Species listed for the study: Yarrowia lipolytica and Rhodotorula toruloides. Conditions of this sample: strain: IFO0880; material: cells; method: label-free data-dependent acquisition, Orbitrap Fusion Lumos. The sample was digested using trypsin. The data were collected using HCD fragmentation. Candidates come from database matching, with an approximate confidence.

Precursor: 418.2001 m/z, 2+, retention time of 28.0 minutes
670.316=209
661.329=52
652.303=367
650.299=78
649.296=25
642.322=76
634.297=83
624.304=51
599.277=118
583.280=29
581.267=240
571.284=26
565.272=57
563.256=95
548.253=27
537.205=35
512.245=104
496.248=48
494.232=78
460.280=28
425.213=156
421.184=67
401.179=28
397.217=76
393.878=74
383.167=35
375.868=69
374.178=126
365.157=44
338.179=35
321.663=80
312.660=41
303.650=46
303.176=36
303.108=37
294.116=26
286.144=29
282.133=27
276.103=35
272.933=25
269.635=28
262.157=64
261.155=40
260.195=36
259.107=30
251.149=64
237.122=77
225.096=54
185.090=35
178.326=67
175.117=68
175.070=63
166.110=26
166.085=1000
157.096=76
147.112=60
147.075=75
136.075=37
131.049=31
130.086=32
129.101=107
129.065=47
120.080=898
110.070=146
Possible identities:
  SSLHSSAF (99%)
Elemental formula: C36H54N10O13
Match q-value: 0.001
Observed mass: 834.386 Da
Order not fixed by the main ion series: L3-H4
Annotated peaks: y1 (166.085); y2 (237.122); y6 (661.329); b2 (175.070); b4 (425.213); b5 (512.245); b6 (599.277); b7 (670.316); b5-18 (494.232); b6-18 (581.267); b7-18 (652.303); a2 (147.075); a4 (397.217); a6 (571.284); a7 (642.322); HS internal (225.096); LH internal (251.149); SLH internal (338.179); HSSA internal (383.167); H immonium (110.070); F immonium (120.080)